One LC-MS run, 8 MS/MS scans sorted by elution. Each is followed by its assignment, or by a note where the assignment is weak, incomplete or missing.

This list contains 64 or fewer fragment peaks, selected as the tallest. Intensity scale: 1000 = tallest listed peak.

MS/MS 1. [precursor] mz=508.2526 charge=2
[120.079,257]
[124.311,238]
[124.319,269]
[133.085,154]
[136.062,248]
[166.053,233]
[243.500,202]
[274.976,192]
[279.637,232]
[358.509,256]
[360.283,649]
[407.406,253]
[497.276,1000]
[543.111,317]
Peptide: no peptide assigned
Precursor neutral mass: 1014.491 Da

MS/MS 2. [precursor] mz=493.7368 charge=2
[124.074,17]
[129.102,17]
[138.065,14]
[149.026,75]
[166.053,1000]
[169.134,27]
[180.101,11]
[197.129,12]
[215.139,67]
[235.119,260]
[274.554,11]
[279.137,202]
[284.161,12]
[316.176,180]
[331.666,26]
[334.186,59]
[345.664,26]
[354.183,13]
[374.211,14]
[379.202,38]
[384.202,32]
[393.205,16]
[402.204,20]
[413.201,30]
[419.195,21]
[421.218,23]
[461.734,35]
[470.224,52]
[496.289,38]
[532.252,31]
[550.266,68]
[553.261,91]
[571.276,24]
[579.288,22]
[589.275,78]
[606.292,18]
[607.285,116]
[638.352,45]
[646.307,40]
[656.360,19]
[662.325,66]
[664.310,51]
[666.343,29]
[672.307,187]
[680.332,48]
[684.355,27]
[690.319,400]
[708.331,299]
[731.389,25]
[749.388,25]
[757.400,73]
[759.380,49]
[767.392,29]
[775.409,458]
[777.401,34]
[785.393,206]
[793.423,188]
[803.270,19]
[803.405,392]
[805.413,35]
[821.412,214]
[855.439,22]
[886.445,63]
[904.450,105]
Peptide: HPVSEGTLM(+15.99) - very strong, 99%
Mods: oxidation on M9; Source protein: Chondroitin sulfate glucuronyltransferase (CHPF2, Q9P2E5); Precursor neutral mass: 985.459 Da; Residues the ladder does not order: H1-P2
Ions assigned:
[124.074,17] "?"
[129.102,17] "?"
[138.065,14] "?"
[149.026,75] "?"
[166.053,1000] "y1"
[169.134,27] "internal PV-CO"
[180.101,11] "?"
[197.129,12] "internal PV"
[215.139,67] "y2-CH4SO"
[235.119,260] "b2"
[274.554,11] "?"
[279.137,202] "y2"
[284.161,12] "internal PVS"
[316.176,180] "b3-H2O"
[331.666,26] "?"
[334.186,59] "b3"
[345.664,26] "b7-H2O²⁺"
[354.183,13] "?"
[374.211,14] "?"
[379.202,38] "?"
[384.202,32] "?"
[393.205,16] "?"
[402.204,20] "b8-H2O²⁺"
[413.201,30] "internal PVSE"
[419.195,21] "y4-H2O"
[421.218,23] "b4"
[461.734,35] "p-CH4SO²⁺"
[470.224,52] "internal PVSEG"
[496.289,38] "?"
[532.252,31] "b5-H2O"
[550.266,68] "b5"
[553.261,91] "?"
[571.276,24] "?"
[579.288,22] "a6"
[589.275,78] "b6-H2O"
[606.292,18] "?"
[607.285,116] "b6"
[638.352,45] "?"
[646.307,40] "?"
[656.360,19] "?"
[662.325,66] "?"
[664.310,51] "?"
[666.343,29] "?"
[672.307,187] "?"
[680.332,48] "a7"
[684.355,27] "?"
[690.319,400] "b7-H2O"
[708.331,299] "b7"
[731.389,25] "?"
[749.388,25] "?"
[757.400,73] "?"
[759.380,49] "?"
[767.392,29] "?"
[775.409,458] "?"
[777.401,34] "?"
[785.393,206] "?"
[793.423,188] "a8"
[803.270,19] "?"
[803.405,392] "b8-H2O"
[805.413,35] "?"
[821.412,214] "b8"
[855.439,22] "?"
[886.445,63] "?"
[904.450,105] "?"

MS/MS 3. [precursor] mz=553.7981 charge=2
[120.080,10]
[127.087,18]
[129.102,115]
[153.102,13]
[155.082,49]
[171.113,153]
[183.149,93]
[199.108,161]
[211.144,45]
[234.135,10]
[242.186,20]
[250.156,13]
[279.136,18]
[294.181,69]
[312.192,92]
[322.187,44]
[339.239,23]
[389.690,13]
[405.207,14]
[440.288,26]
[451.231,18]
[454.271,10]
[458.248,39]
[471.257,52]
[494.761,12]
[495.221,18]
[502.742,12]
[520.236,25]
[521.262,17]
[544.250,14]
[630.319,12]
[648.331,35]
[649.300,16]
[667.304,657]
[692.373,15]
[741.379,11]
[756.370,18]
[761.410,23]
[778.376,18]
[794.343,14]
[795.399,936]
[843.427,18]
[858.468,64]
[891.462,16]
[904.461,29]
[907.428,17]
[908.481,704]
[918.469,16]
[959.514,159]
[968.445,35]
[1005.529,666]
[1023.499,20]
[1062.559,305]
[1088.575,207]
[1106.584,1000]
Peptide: TPLKDTERF - very strong, 99%
Mods: none; Source protein: Gasdermin-E (GSDME, O60443); Precursor neutral mass: 1105.582 Da; Residues the ladder does not order: D5-T6
Ions assigned:
[120.080,10] "F immonium"
[127.087,18] "?"
[129.102,115] "?"
[153.102,13] "?"
[155.082,49] "?"
[171.113,153] "a2"
[183.149,93] "internal PL-CO"
[199.108,161] "b2"
[211.144,45] "internal PL"
[234.135,10] "?"
[242.186,20] "internal LK"
[250.156,13] "?"
[279.136,18] "?"
[294.181,69] "b3-H2O"
[312.192,92] "b3"
[322.187,44] "y2"
[339.239,23] "internal PLK"
[389.690,13] "y6-NH3²⁺"
[405.207,14] "?"
[440.288,26] "b4"
[451.231,18] "y3"
[454.271,10] "?"
[458.248,39] "?"
[471.257,52] "b8²⁺"
[494.761,12] "y8-NH3²⁺"
[495.221,18] "?"
[502.742,12] "?"
[520.236,25] "?"
[521.262,17] "?"
[544.250,14] "?"
[630.319,12] "?"
[648.331,35] "?"
[649.300,16] "y5-H2O"
[667.304,657] "y5"
[692.373,15] "?"
[741.379,11] "?"
[756.370,18] "?"
[761.410,23] "?"
[778.376,18] "y6-NH3"
[794.343,14] "?"
[795.399,936] "y6"
[843.427,18] "?"
[858.468,64] "?"
[891.462,16] "y7-NH3"
[904.461,29] "?"
[907.428,17] "?"
[908.481,704] "y7"
[918.469,16] "?"
[959.514,159] "?"
[968.445,35] "?"
[1005.529,666] "y8"
[1023.499,20] "?"
[1062.559,305] "?"
[1088.575,207] "?"
[1106.584,1000] "p"

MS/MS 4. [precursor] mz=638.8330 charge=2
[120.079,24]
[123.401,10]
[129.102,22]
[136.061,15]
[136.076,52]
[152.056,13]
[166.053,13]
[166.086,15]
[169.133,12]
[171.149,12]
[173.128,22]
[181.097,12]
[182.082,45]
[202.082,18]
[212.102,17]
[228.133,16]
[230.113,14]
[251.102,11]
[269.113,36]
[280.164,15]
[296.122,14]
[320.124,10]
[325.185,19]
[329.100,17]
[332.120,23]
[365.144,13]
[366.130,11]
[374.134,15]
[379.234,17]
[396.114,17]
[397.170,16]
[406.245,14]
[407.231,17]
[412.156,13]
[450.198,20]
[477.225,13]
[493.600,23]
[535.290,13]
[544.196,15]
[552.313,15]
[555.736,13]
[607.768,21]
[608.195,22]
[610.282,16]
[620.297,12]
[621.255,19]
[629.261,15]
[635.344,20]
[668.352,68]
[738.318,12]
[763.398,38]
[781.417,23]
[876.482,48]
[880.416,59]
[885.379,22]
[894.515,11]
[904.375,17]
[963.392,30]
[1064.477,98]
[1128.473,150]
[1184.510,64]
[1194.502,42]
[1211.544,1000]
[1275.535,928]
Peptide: QPVVQTQLNSY - strong, 90%
Mods: none; Source protein: RNA-binding protein 14 (RBM14, Q96PK6); Precursor neutral mass: 1275.651 Da; Residues the ladder does not order: Q1-V3, V4-Q5, T6-Q7
Ions assigned:
[120.079,24] "?"
[123.401,10] "?"
[129.102,22] "?"
[136.061,15] "?"
[136.076,52] "Y immonium"
[152.056,13] "?"
[166.053,13] "?"
[166.086,15] "?"
[169.133,12] "?"
[171.149,12] "?"
[173.128,22] "?"
[181.097,12] "?"
[182.082,45] "y1"
[202.082,18] "?"
[212.102,17] "?"
[228.133,16] "?"
[230.113,14] "?"
[251.102,11] "y2-H2O"
[269.113,36] "y2"
[280.164,15] "?"
[296.122,14] "?"
[320.124,10] "?"
[325.185,19] "b3"
[329.100,17] "?"
[332.120,23] "?"
[365.144,13] "y3-H2O"
[366.130,11] "y3-NH3"
[374.134,15] "?"
[379.234,17] "?"
[396.114,17] "?"
[397.170,16] "?"
[406.245,14] "b4-H2O"
[407.231,17] "b4-NH3"
[412.156,13] "?"
[450.198,20] "?"
[477.225,13] "?"
[493.600,23] "?"
[535.290,13] "b5-NH3"
[544.196,15] "?"
[552.313,15] "b5"
[555.736,13] "?"
[607.768,21] "?"
[608.195,22] "?"
[610.282,16] "?"
[620.297,12] "?"
[621.255,19] "?"
[629.261,15] "?"
[635.344,20] "b6-H2O"
[668.352,68] "?"
[738.318,12] "?"
[763.398,38] "b7-H2O"
[781.417,23] "b7"
[876.482,48] "b8-H2O"
[880.416,59] "?"
[885.379,22] "?"
[894.515,11] "b8"
[904.375,17] "?"
[963.392,30] "?"
[1064.477,98] "?"
[1128.473,150] "?"
[1184.510,64] "?"
[1194.502,42] "?"
[1211.544,1000] "?"
[1275.535,928] "?"

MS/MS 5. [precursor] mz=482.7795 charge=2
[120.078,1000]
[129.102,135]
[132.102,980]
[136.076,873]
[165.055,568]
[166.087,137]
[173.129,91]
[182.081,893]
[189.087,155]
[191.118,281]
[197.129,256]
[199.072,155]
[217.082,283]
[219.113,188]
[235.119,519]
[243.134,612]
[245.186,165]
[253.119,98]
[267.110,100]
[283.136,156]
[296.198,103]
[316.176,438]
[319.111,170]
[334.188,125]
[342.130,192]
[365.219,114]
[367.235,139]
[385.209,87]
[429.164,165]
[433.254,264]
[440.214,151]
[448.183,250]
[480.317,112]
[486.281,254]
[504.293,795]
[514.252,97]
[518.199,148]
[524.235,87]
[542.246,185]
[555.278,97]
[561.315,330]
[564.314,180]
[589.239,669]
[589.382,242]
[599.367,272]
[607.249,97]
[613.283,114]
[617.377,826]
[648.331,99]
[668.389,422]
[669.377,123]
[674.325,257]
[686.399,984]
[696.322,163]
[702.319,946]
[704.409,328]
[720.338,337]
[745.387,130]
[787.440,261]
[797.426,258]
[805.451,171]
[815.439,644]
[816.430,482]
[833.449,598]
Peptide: HPVVALSEL - very strong, 99%
Mods: none; Source protein: Charged multivesicular body protein 7 (CHMP7, Q8WUX9); Precursor neutral mass: 963.544 Da; Residues the ladder does not order: H1-P2
Ions assigned:
[120.078,1000] "?"
[129.102,135] "?"
[132.102,980] "y1"
[136.076,873] "?"
[165.055,568] "?"
[166.087,137] "?"
[173.129,91] "?"
[182.081,893] "?"
[189.087,155] "?"
[191.118,281] "?"
[197.129,256] "?"
[199.072,155] "?"
[217.082,283] "?"
[219.113,188] "?"
[235.119,519] "b2"
[243.134,612] "y2-H2O"
[245.186,165] "?"
[253.119,98] "?"
[267.110,100] "?"
[283.136,156] "?"
[296.198,103] "internal PVV"
[316.176,438] "b3-H2O"
[319.111,170] "?"
[334.188,125] "b3"
[342.130,192] "?"
[365.219,114] "?"
[367.235,139] "internal PVVA"
[385.209,87] "?"
[429.164,165] "?"
[433.254,264] "b4"
[440.214,151] "?"
[448.183,250] "?"
[480.317,112] "internal PVVAL"
[486.281,254] "b5-H2O"
[504.293,795] "b5"
[514.252,97] "?"
[518.199,148] "?"
[524.235,87] "?"
[542.246,185] "?"
[555.278,97] "?"
[561.315,330] "?"
[564.314,180] "?"
[589.239,669] "?"
[589.382,242] "a6"
[599.367,272] "b6-H2O"
[607.249,97] "?"
[613.283,114] "?"
[617.377,826] "b6"
[648.331,99] "?"
[668.389,422] "?"
[669.377,123] "?"
[674.325,257] "?"
[686.399,984] "b7-H2O"
[696.322,163] "?"
[702.319,946] "?"
[704.409,328] "b7"
[720.338,337] "?"
[745.387,130] "?"
[787.440,261] "?"
[797.426,258] "?"
[805.451,171] "a8"
[815.439,644] "b8-H2O"
[816.430,482] "?"
[833.449,598] "b8"

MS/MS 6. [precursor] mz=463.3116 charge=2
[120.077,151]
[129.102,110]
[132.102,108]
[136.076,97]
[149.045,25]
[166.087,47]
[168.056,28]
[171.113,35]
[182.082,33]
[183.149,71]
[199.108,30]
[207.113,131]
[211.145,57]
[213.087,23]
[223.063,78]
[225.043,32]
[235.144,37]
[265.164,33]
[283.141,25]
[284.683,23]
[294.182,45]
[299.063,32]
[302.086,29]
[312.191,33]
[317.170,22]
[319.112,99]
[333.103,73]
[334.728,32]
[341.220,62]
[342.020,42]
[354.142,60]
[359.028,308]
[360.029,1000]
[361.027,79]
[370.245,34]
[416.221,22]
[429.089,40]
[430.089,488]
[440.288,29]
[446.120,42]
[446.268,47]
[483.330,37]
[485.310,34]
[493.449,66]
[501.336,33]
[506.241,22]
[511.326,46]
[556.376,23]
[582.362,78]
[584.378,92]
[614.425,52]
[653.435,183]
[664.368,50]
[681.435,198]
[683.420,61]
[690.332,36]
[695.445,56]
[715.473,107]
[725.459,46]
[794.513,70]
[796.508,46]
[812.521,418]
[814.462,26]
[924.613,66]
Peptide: LPTLKAAVI - strong, 85%; alternatively IPTLLQKI - very weak, 10%
Different peptides fit this precursor.
Mods: none; Source protein: Membrane protein FAM174B (FAM174B, Q3ZCQ3); Precursor neutral mass: 924.609 Da; Residues the ladder does not order: K5-A7
Ions assigned (first sequence):
[120.077,151] "?"
[129.102,110] "?"
[132.102,108] "y1"
[136.076,97] "?"
[149.045,25] "?"
[166.087,47] "?"
[168.056,28] "?"
[171.113,35] "?"
[182.082,33] "?"
[183.149,71] "a2"
[199.108,30] "?"
[207.113,131] "?"
[211.145,57] "b2"
[213.087,23] "?"
[223.063,78] "?"
[225.043,32] "?"
[235.144,37] "?"
[265.164,33] "?"
[283.141,25] "?"
[284.683,23] "?"
[294.182,45] "b3-H2O"
[299.063,32] "?"
[302.086,29] "?"
[312.191,33] "b3"
[317.170,22] "?"
[319.112,99] "?"
[333.103,73] "?"
[334.728,32] "?"
[341.220,62] "?"
[342.020,42] "?"
[354.142,60] "?"
[359.028,308] "?"
[360.029,1000] "?"
[361.027,79] "?"
[370.245,34] "?"
[416.221,22] "?"
[429.089,40] "?"
[430.089,488] "?"
[440.288,29] "?"
[446.120,42] "?"
[446.268,47] "?"
[483.330,37] "?"
[485.310,34] "?"
[493.449,66] "?"
[501.336,33] "y5"
[506.241,22] "?"
[511.326,46] "?"
[556.376,23] "?"
[582.362,78] "?"
[584.378,92] "?"
[614.425,52] "y6"
[653.435,183] "?"
[664.368,50] "?"
[681.435,198] "?"
[683.420,61] "?"
[690.332,36] "?"
[695.445,56] "b7"
[715.473,107] "y7"
[725.459,46] "?"
[794.513,70] "b8"
[796.508,46] "?"
[812.521,418] "y8"
[814.462,26] "?"
[924.613,66] "?"

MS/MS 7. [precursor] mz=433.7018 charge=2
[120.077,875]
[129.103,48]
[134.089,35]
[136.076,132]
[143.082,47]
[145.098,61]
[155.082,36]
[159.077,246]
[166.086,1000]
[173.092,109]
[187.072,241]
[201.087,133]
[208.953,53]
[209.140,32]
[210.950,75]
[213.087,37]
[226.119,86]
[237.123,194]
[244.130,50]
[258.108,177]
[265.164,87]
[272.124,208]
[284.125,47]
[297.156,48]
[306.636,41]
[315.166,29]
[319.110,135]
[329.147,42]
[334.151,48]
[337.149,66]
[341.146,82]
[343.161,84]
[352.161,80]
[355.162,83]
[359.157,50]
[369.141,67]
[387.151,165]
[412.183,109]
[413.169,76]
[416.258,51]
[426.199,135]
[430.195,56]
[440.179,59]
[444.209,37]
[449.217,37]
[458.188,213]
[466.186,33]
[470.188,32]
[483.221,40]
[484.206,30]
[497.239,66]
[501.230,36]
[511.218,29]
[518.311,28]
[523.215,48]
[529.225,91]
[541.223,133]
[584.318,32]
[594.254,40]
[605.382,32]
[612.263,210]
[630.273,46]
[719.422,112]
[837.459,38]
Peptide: DAAEAATAF - very strong, 99%
Mods: none; Source protein: ATPase WRNIP1 (WRNIP1, Q96S55); Precursor neutral mass: 865.389 Da; Residues the ladder does not order: D1-A2
Ions assigned:
[120.077,875] "?"
[129.103,48] "?"
[134.089,35] "?"
[136.076,132] "?"
[143.082,47] "?"
[145.098,61] "?"
[155.082,36] "?"
[159.077,246] "a2"
[166.086,1000] "y1"
[173.092,109] "?"
[187.072,241] "b2"
[201.087,133] "?"
[208.953,53] "?"
[209.140,32] "?"
[210.950,75] "?"
[213.087,37] "?"
[226.119,86] "internal AAT-H2O"
[237.123,194] "y2"
[244.130,50] "internal AAT"
[258.108,177] "b3"
[265.164,87] "?"
[272.124,208] "internal AAE"
[284.125,47] "?"
[297.156,48] "?"
[306.636,41] "?"
[315.166,29] "internal AATA"
[319.110,135] "?"
[329.147,42] "?"
[334.151,48] "?"
[337.149,66] "?"
[341.146,82] "?"
[343.161,84] "internal AAEA"
[352.161,80] "?"
[355.162,83] "?"
[359.157,50] "a4"
[369.141,67] "b4-H2O"
[387.151,165] "b4"
[412.183,109] "?"
[413.169,76] "?"
[416.258,51] "?"
[426.199,135] "?"
[430.195,56] "a5"
[440.179,59] "b5-H2O"
[444.209,37] "?"
[449.217,37] "?"
[458.188,213] "b5"
[466.186,33] "?"
[470.188,32] "?"
[483.221,40] "?"
[484.206,30] "?"
[497.239,66] "?"
[501.230,36] "a6"
[511.218,29] "b6-H2O"
[518.311,28] "?"
[523.215,48] "?"
[529.225,91] "b6"
[541.223,133] "?"
[584.318,32] "?"
[594.254,40] "?"
[605.382,32] "?"
[612.263,210] "b7-H2O"
[630.273,46] "b7"
[719.422,112] "?"
[837.459,38] "?"

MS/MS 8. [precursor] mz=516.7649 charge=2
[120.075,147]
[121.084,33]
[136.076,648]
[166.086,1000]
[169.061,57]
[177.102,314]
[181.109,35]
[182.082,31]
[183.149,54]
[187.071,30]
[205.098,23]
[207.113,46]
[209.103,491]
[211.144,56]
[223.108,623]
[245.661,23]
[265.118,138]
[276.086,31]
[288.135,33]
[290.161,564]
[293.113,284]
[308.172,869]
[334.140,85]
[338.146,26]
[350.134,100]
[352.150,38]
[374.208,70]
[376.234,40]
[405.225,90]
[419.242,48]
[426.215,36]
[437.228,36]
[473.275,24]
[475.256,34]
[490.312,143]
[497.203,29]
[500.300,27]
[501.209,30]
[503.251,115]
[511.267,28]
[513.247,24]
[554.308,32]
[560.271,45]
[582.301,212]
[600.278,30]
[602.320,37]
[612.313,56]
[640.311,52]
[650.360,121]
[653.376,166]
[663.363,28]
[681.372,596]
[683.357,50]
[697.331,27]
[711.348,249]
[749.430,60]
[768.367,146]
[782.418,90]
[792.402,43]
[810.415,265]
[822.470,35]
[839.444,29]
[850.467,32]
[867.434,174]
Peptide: HAVPIYEGF - very strong, 99%
Mods: none; Precursor neutral mass: 1031.515 Da; Residues the ladder does not order: H1-A2, I5-Y6
Ions assigned:
[120.075,147] "?"
[121.084,33] "?"
[136.076,648] "Y immonium"
[166.086,1000] "y1"
[169.061,57] "internal EG-H2O"
[177.102,314] "?"
[181.109,35] "a2"
[182.082,31] "?"
[183.149,54] "internal PI-CO"
[187.071,30] "internal EG"
[205.098,23] "y2-H2O"
[207.113,46] "?"
[209.103,491] "b2"
[211.144,56] "internal PI"
[223.108,623] "y2"
[245.661,23] "?"
[265.118,138] "internal YE-CO"
[276.086,31] "?"
[288.135,33] "?"
[290.161,564] "b3-H2O"
[293.113,284] "internal YE"
[308.172,869] "b3"
[334.140,85] "y3-H2O"
[338.146,26] "?"
[350.134,100] "internal YEG"
[352.150,38] "y3"
[374.208,70] "internal PIY"
[376.234,40] "?"
[405.225,90] "b4"
[419.242,48] "?"
[426.215,36] "?"
[437.228,36] "?"
[473.275,24] "internal VPIY"
[475.256,34] "?"
[490.312,143] "?"
[497.203,29] "y4-H2O"
[500.300,27] "b5-H2O"
[501.209,30] "?"
[503.251,115] "internal PIYE"
[511.267,28] "?"
[513.247,24] "?"
[554.308,32] "?"
[560.271,45] "internal PIYEG"
[582.301,212] "?"
[600.278,30] "?"
[602.320,37] "?"
[612.313,56] "?"
[640.311,52] "?"
[650.360,121] "?"
[653.376,166] "a6"
[663.363,28] "b6-H2O"
[681.372,596] "b6"
[683.357,50] "?"
[697.331,27] "?"
[711.348,249] "?"
[749.430,60] "?"
[768.367,146] "?"
[782.418,90] "a7"
[792.402,43] "b7-H2O"
[810.415,265] "b7"
[822.470,35] "?"
[839.444,29] "a8"
[850.467,32] "?"
[867.434,174] "b8"

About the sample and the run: The sample was prepared from Homo sapiens. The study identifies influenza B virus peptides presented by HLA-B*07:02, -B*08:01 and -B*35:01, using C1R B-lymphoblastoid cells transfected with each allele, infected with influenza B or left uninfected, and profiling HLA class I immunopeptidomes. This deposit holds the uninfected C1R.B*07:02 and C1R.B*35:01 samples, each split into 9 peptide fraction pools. Measurement was carried out with no protease digestion. The mass spectrometer used for acquisition was Q Exactive.